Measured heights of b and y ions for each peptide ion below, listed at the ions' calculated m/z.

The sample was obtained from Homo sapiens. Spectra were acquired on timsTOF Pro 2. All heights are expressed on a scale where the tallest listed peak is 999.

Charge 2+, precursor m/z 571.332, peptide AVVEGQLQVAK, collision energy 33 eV
270.181; 971 = b3
317.218; 942 = y3
445.277; 999 = y4
558.361; 848 = y5
743.441; 877 = y7
825.446; 613 = b8
872.484; 688 = y8
971.552; 490 = y9

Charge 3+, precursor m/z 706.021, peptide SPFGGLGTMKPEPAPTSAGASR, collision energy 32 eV
332.160; 424 = b3
389.182; 258 = b4
457.738; 443 = y10++
461.247; 507 = y5
522.259; 999 = y11++
537.276; 166 = b11++
548.279; 263 = y6
559.287; 526 = b6
601.797; 678 = b12++
649.326; 862 = y7
650.324; 823 = b13++
685.842; 560 = b14++
700.354; 697 = y14++
746.379; 468 = y8
779.388; 760 = y16++
784.893; 463 = b16++
817.416; 93 = y9
835.930; 595 = y17++
848.397; 288 = b9
892.438; 385 = b19++
892.952; 404 = y19++
914.469; 244 = y10
966.486; 346 = y20++
1202.587; 317 = b12

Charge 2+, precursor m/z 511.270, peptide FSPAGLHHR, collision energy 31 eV
449.237; 539 = y3
562.321; 333 = y4
619.342; 539 = y5
690.379; 999 = y6
787.432; 186 = y7
874.464; 333 = y8

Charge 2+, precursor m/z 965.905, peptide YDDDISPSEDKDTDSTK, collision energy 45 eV
394.124; 375 = b3
509.151; 874 = b4
551.267; 649 = y5
622.235; 325 = b5
666.294; 791 = y6
709.268; 999 = b6
794.389; 425 = y7
1038.459; 699 = y9
1222.543; 391 = y11
1309.575; 450 = y12

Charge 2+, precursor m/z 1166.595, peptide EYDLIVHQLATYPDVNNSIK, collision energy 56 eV
260.197; 416 = y2
408.140; 937 = b3
461.272; 999 = y4
521.224; 958 = b4
575.315; 506 = y5
634.308; 715 = b5
674.383; 638 = y6
733.377; 798 = b6
789.410; 853 = y7
870.436; 860 = b7
886.463; 791 = y8
998.494; 583 = b8
1049.526; 721 = y9
1111.578; 805 = b9
1150.574; 264 = y10
1182.615; 395 = b10
1221.611; 624 = y11
1283.663; 153 = b11
1334.695; 756 = y12
1446.726; 326 = b12
1462.754; 534 = y13
1599.812; 700 = y14
1658.806; 555 = b14

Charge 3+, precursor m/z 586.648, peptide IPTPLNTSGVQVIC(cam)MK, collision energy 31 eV
278.153; 475 = y2
312.192; 454 = b3
389.701; 640 = y6++
409.245; 272 = b4
438.184; 731 = y3
522.329; 301 = b5
551.268; 454 = y4
636.372; 438 = b6
650.336; 999 = y5
737.419; 442 = b7
774.400; 314 = y14++
778.395; 347 = y6
824.451; 326 = b8
877.463; 508 = y7
881.473; 595 = b9
934.485; 442 = y8
980.541; 231 = b10
1021.517; 524 = y9
1108.600; 433 = b11
1207.668; 202 = b12

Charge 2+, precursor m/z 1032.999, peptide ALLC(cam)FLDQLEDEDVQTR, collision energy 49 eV
298.213; 366 = b3
404.225; 362 = y3
458.243; 250 = b4
503.294; 737 = y4
605.312; 452 = b5
618.321; 289 = y5
718.396; 599 = b6
747.363; 689 = y6
833.423; 336 = b7
862.390; 999 = y7
961.481; 482 = b8
991.433; 779 = y8
1074.565; 267 = b9
1104.517; 400 = y9
1203.608; 155 = b10
1232.575; 418 = y10
1347.602; 392 = y11
1460.686; 86 = y12
1607.755; 331 = y13

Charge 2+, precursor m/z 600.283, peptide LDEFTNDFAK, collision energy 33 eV
229.118; 999 = b2
365.218; 605 = y3
480.245; 403 = y4
594.288; 270 = y5
695.336; 266 = y6
842.404; 371 = y7
971.447; 348 = y8
1086.474; 399 = y9

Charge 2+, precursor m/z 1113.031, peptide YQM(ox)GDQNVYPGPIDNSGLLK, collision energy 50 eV
260.197; 999 = y2
439.165; 943 = b3
496.186; 606 = b4
631.377; 531 = y6
746.404; 531 = y7
853.315; 575 = b7
952.383; 493 = b8
1110.615; 674 = y11
1115.446; 462 = b9
1273.679; 331 = y12
1372.747; 356 = y13